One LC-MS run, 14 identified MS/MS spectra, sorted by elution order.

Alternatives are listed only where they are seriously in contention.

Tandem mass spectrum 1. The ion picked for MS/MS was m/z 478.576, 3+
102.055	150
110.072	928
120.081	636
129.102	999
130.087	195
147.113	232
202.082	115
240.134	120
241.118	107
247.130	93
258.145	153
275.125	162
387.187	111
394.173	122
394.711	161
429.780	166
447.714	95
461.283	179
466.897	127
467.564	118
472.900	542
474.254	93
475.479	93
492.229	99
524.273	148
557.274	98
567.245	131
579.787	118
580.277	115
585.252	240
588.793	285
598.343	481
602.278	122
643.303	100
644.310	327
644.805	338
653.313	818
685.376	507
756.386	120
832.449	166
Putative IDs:
  KEETNFSHRTGK (99%)
Observed mass: 1432.706 Da; Order taken from the database: T4-N5, R9-G11
Fragment matches:
147.113 y1+ +K
461.283 y4+ +RTG
598.343 y5+ +H
685.376 y6+ +S
832.449 y7+ +F
524.273 y9++ +TN
588.793 y10++ +E
653.313 y11++ +E
258.145 b2+ +KE
387.187 b3+ +E
602.278 b5+ +TN
644.310 b11++
129.102 y1-H2O+
130.087 y1-NH3+
579.787 y10-H2O++
580.277 y10-NH3++
644.805 y11-NH3++
240.134 b2-H2O+
241.118 b2-NH3+
585.252 b5-NH3+
472.900 parent-NH3+++
102.055 Imm-E
110.072 Imm-H
120.081 Imm-F

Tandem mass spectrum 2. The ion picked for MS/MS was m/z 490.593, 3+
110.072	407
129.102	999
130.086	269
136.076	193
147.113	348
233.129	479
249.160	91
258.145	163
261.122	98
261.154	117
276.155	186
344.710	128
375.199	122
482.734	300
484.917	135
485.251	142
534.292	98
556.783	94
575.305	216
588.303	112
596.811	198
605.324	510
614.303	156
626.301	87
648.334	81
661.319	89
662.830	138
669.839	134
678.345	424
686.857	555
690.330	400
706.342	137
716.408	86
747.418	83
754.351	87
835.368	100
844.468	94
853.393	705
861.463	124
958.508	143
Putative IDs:
  PYLRSVQNHNNK (99%)
Observed mass: 1468.757 Da; Order taken from the database: L3-V6
Fragment matches:
147.113 y1+ +K
261.154 y2+ +N
375.199 y3+ +N
626.301 y5+ +NH
754.351 y6+ +Q
605.324 y10++
686.857 y11++ +Y
261.122 b2+ +PY
716.408 b6+
844.468 b7+ +Q
958.508 b8+ +N
129.102 y1-H2O+
130.086 y1-NH3+
596.811 y10-NH3++
678.345 y11-NH3++
233.129 a2+
484.917 parent-NH3+++
110.072 Imm-H
136.076 Imm-Y
485.251 parent-NH3+++ iso1

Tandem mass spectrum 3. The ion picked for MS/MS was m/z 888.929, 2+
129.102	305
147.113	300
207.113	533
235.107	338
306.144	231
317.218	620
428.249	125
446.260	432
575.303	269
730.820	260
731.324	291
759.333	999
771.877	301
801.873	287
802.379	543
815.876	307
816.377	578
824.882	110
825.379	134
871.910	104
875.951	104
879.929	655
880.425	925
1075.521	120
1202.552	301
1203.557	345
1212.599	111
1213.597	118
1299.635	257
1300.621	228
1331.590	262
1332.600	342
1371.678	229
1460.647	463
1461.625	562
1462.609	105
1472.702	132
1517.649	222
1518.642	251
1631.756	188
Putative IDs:
  SFATASHRNTEEEGLK (99%)
Observed mass: 1775.843 Da; Order taken from the database: S1-F2, T4-A5, H7-E11
Fragment matches:
147.113 y1+ +K
317.218 y3+ +GL
446.260 y4+ +E
575.303 y5+ +E
1212.599 y10+
1299.635 y11+ +S
771.877 y14++ +ATA
235.107 b2+ +SF
306.144 b3+ +A
1202.552 b11+
1331.590 b12+ +E
1460.647 b13+ +E
730.820 b13++
1517.649 b14+ +G
759.333 b14++
815.876 b15++ +L
129.102 y1-H2O+
428.249 y4-H2O+
207.113 a2+
879.929 parent-H2O++
880.425 parent-NH3++
731.324 b13++ iso1
816.377 b15++ iso1
1203.557 b11+ iso1
1213.597 y10+ iso1
1332.600 b12+ iso1
1518.642 b14+ iso1

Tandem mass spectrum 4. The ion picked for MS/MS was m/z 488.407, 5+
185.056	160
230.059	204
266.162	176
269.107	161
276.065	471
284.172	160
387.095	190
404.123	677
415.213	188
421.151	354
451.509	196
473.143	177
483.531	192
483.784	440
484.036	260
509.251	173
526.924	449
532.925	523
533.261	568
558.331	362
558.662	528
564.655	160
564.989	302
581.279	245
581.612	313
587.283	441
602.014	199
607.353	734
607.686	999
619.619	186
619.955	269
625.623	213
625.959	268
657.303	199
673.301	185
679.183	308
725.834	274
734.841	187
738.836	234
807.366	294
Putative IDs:
  C(+57.02)DQC(+57.02)DYAC(+57.02)RQERHMIMHK (90%)
Observed mass: 2436.999 Da; Order taken from the database: C1-D2, C8-I15, H17-K18
Fragment matches:
284.172 y2+ +HK
415.213 y3+ +M
509.251 y11+++
532.925 y12+++ +A
587.283 y13+++ +Y
625.623 y14+++ +D
276.065 b2+ +C(+57.02)D
404.123 b3+ +Q
679.183 b5+ +C(+57.02)D
266.162 y2-H2O+
387.095 b3-NH3+
533.261 y12+++ iso1
625.959 y14+++ iso1

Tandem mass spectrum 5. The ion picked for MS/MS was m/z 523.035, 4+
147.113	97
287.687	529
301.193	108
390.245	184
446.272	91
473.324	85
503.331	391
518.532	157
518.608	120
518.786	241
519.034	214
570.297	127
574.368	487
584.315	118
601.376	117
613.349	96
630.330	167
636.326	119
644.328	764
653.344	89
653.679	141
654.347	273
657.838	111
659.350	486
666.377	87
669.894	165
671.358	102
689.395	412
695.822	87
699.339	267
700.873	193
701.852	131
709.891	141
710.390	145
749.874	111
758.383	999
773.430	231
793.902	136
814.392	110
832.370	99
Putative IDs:
  LARENSSMRLELDALRSK (99%)
Observed mass: 2088.111 Da; Order taken from the database: A2-N5, M8-E11, R16-S17
Fragment matches:
147.113 y1+ +K
390.245 y3+ +RS
503.331 y4+ +L
574.368 y5+ +A
287.687 y5++
689.395 y6+ +D
666.377 y11++
709.891 y12++ +S
659.350 y17+++
584.315 b5+
758.383 b7+ +SS
644.328 b11++
700.873 b12++ +L
793.902 b14++ +DA
749.874 b13-NH3++
518.532 parent-H2O++++
518.786 parent-H2O++++ iso1
519.034 parent-H2O++++ iso2
710.390 y12++ iso1

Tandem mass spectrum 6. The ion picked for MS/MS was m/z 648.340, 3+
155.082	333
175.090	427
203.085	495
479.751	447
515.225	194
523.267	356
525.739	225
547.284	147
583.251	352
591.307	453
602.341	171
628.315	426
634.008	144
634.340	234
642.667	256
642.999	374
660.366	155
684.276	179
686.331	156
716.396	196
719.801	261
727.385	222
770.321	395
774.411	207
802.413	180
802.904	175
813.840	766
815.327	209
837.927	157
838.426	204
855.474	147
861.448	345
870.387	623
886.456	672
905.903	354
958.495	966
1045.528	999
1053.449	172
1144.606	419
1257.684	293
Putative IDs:
  (+43.01)-KPASC(+57.02)VLVSPSNLERDK (99%)
Observed mass: 1941.998 Da; Order taken from the database: S4-V6, E14-K17
Fragment matches:
547.284 y4+
660.366 y5+ +L
774.411 y6+ +N
861.448 y7+ +S
958.495 y8+ +P
479.751 y8++
1045.528 y9+ +S
523.267 y9++
1144.606 y10+ +V
1257.684 y11+ +L
802.413 y14++ +SC(+57.02)V
837.927 y15++ +A
886.456 y16++ +P
591.307 y16+++
686.331 b6+
642.667 parent-NH3+++
628.315 int(PASC(+57.02)VL)
642.999 parent-NH3+++ iso1
838.426 y15++ iso1

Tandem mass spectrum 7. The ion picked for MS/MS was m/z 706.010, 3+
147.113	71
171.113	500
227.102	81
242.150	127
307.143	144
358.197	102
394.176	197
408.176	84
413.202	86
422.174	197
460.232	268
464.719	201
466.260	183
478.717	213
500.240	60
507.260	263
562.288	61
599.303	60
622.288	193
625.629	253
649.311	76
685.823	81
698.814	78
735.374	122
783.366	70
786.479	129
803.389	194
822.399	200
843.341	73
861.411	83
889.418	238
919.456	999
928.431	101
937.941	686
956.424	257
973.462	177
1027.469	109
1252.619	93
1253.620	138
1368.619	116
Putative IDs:
  GIAPGDERQC(+57.02)LPSLDLSC(+57.02)K (99%)
Observed mass: 2115.008 Da; Order taken from the database: G1-I2, G5-D6, E7-L11
Fragment matches:
147.113 y1+ +K
307.143 y2+ +C(+57.02)
394.176 y3+ +S
507.260 y4+ +L
622.288 y5+ +D
735.374 y6+ +L
822.399 y7+ +S
919.456 y8+ +P
460.232 y8++
803.389 y13++
889.418 y15++ +GD
937.941 y16++ +P
625.629 y16+++
973.462 y17++ +A
649.311 y17+++
171.113 b2+ +GI
242.150 b3+ +A
413.202 int(PSLD)

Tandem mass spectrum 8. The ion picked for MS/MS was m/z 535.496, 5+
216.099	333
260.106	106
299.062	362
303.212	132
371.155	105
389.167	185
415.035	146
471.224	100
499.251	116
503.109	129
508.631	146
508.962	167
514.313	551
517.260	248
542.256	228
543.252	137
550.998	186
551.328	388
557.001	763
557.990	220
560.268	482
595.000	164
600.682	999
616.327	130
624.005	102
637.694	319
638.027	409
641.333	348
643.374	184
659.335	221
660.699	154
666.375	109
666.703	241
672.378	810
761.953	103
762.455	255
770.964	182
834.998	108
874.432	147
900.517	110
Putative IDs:
  (+43.01)-KTESAVSQMQSVIELGRVIRDRK (90%)
Observed mass: 2672.444 Da; Order taken from the database: K1-A5, S11-D21, R22-K23
Fragment matches:
303.212 y2+ +RK
770.964 y13++
514.313 y13+++
834.998 y14++ +Q
557.001 y14+++
900.517 y15++ +M
600.682 y15+++
643.374 y16+++ +Q
672.378 y17+++ +S
560.268 b5+
659.335 b6+ +V
874.432 b8+ +SQ
761.953 y13-H2O++
762.455 y13-NH3++
471.224 b4-H2O+
542.256 b5-H2O+
641.333 b6-H2O+
216.099 int(SQ)
260.106 int(QM)
389.167 int(TESA)

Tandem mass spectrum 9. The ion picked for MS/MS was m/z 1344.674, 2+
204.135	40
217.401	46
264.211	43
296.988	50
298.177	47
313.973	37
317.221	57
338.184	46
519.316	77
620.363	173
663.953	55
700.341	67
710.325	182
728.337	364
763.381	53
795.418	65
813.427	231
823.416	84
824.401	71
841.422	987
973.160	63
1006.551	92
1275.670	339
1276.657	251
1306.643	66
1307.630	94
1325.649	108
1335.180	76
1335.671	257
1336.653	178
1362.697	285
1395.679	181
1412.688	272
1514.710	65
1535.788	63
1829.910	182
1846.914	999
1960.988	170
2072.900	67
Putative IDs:
  ELNFSHLPSNSVSPGDC(+57.02)LLTTTLGK via the M+1 peak (90%)
Observed mass: 2687.333 Da (M+1 peak); Order taken from the database: E1-H6, P8-V12, P14-D16, C17-L19, G24-K25
Fragment matches:
204.135 y2+ +GK
317.221 y3+ +L
519.316 y5+ +TT
620.363 y6+ +T
1006.551 y9+ +C(+57.02)LL
1275.670 y12+ +PGD
1362.697 y13+ +S
1846.914 y18+
728.337 b6+
841.422 b7+ +L
1325.649 b12+
1412.688 b13+ +S
1829.910 y18-NH3+
710.325 b6-H2O+
823.416 b7-H2O+
824.401 b7-NH3+
1307.630 b12-H2O+
700.341 a6+
813.427 a7+
1335.180 parent-H2O++
1335.671 parent-NH3++
298.177 int(LPS)
338.184 int(SHL)

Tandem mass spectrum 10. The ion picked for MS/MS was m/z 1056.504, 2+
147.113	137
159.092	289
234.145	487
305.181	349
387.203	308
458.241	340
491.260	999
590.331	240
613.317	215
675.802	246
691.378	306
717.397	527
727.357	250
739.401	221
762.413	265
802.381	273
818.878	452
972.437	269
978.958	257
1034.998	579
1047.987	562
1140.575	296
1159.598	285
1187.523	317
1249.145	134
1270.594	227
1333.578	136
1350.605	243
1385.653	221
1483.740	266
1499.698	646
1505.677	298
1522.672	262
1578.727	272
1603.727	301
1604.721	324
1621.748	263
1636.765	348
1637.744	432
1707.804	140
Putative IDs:
  (+43.01)-LFTAHNNMTNYATVWASK (99%)
Observed mass: 2110.993 Da; Order taken from the database: L1-T3, N7-M8, T9-N10
Fragment matches:
147.113 y1+ +K
234.145 y2+ +S
305.181 y3+ +A
491.260 y4+ +W
590.331 y5+ +V
691.378 y6+ +T
762.413 y7+ +A
1140.575 y10+ +TNY
1385.653 y12+ +NM
1499.698 y13+ +N
1636.765 y14+ +H
818.878 y14++
1707.804 y15+ +A
613.317 b5+
727.357 b6+ +N
972.437 b8+ +NM
1187.523 b10+ +TN
1350.605 b11+ +Y
675.802 b11++
1522.672 b13+ +AT
1621.748 b14+ +V
387.203 b3-H2O+
458.241 b4-H2O+
1333.578 b11-NH3+
1505.677 b13-NH3+
1603.727 b14-H2O+
1604.721 b14-NH3+
802.381 b14-H2O++
1047.987 parent-NH3++
159.092 Imm-W

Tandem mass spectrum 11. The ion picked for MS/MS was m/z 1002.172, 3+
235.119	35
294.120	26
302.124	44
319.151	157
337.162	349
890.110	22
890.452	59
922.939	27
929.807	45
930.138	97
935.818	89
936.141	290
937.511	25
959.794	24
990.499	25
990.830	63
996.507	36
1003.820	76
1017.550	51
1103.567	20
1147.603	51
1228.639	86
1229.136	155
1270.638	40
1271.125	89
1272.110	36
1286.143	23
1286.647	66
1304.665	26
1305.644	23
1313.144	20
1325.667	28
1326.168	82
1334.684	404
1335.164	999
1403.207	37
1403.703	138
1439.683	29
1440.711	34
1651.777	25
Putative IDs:
  AQHPDYSFGELSRLVGTEWRNLETAK (90%)
Observed mass: 3003.494 Da; Order taken from the database: A1-Q2, Y6-S7, F8-L14, G16-E18, W19-K26
Fragment matches:
1017.550 y8+
1304.665 y11+ +GTE
1403.703 y12+ +V
1103.567 y19++
1228.639 y21++ +YS
1286.143 y22++ +D
1334.684 y23++ +P
1403.207 y24++ +H
337.162 b3+ +AQH
1286.647 y11-H2O+
1325.667 y23-H2O++
1326.168 y23-NH3++
319.151 b3-H2O+
1270.638 b22-NH3++
1335.164 b23-NH3++
996.507 parent-NH3+++
235.119 int(HP)
1229.136 y21++ iso1

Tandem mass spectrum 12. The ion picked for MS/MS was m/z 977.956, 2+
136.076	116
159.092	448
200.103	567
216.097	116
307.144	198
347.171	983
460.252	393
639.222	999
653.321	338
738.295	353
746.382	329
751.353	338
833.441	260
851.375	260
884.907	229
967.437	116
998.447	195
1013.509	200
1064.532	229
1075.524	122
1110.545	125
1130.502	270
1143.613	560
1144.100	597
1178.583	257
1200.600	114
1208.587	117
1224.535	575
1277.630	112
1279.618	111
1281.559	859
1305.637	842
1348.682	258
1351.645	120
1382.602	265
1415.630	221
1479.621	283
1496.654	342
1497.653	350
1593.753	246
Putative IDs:
  (+42.01)-GVFINTGPEFLVGC(+57.02)DC(+57.02)K (99%)
Observed mass: 1953.897 Da; Order taken from the database: G1-I4, P8-E9, G13-D15, C16-K17
Fragment matches:
307.144 y2+ +C(+57.02)K
639.222 y5+ +GC(+57.02)D
738.295 y6+ +V
851.375 y7+ +L
998.447 y8+ +F
1224.535 y10+ +PE
1281.559 y11+ +G
1382.602 y12+ +T
1496.654 y13+ +N
1479.621 y13-NH3+
1200.600 b11-NH3+
1497.653 y13+ iso1

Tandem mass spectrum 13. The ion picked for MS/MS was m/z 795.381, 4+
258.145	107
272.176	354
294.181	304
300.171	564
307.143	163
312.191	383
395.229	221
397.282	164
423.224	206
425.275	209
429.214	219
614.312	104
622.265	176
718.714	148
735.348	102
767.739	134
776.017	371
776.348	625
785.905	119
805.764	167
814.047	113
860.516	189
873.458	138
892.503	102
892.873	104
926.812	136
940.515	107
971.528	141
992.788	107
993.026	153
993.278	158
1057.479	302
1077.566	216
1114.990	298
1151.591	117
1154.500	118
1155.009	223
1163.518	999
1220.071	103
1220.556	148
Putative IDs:
  IWEPTILPN(+0.98)GYMFSRIEEEHLWEC(+57.02)K (90%)
Observed mass: 3177.495 Da; Order taken from the database: I1-W2, P4-I6, G10-H20, W22-E23, C24-K25
Fragment matches:
307.143 y2+ +C(+57.02)K
622.265 y4+ +WE
735.348 y5+ +L
1057.479 y16++
1114.990 y17++ +N(+0.98)
1163.518 y18++ +P
776.017 y18+++
1220.071 y19++ +L
300.171 b2+ +IW
429.214 b3+ +E
1155.009 y18-NH3++
272.176 a2+
294.181 int(PTI-H2O)
312.191 int(PTI)
425.275 int(PTIL)
776.348 y18+++ iso1

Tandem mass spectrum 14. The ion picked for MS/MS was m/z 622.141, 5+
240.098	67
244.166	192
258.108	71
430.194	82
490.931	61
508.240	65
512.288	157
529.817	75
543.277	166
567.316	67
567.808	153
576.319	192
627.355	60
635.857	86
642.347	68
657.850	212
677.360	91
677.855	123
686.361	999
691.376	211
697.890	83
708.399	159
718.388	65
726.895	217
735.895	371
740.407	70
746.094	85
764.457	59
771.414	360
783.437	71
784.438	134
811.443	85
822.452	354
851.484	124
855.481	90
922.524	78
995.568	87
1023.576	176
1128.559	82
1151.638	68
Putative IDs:
  ATEQLVNDILRQALAVGYQTASHNRIPK (99%)
Observed mass: 3105.669 Da; Order taken from the database: A1-Q4, L10-Q12, H23-I26, P27-K28
Fragment matches:
244.166 y2+ +PK
764.457 y6+
851.484 y7+ +S
922.524 y8+ +A
1023.576 y9+ +T
512.288 y9++
1151.638 y10+ +Q
576.319 y10++
657.850 y11++ +Y
686.361 y12++ +G
735.895 y13++ +V
490.931 y13+++
771.414 y14++ +A
708.399 y19+++
746.094 y20+++ +I
784.438 y21+++ +D
822.452 y22+++ +N
855.481 y23+++ +V
430.194 b4+
543.277 b5+ +L
642.347 b6+ +V
691.376 b12++
726.895 b13++ +A
783.437 b14++ +L
567.316 y10-H2O++
567.808 y10-NH3++
677.360 y12-H2O++
718.388 b13-NH3++
240.098 int(EQ-H2O)
258.108 int(EQ)

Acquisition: The sample originates from Homo sapiens. Conditions of this sample: strain: U2OS; treatment: hydroxyurea; time: 24 h; extract: His10-SUMO-2 conjugate purification (denaturing). Protease: trypsin. Spectra were acquired by HCD fragmentation.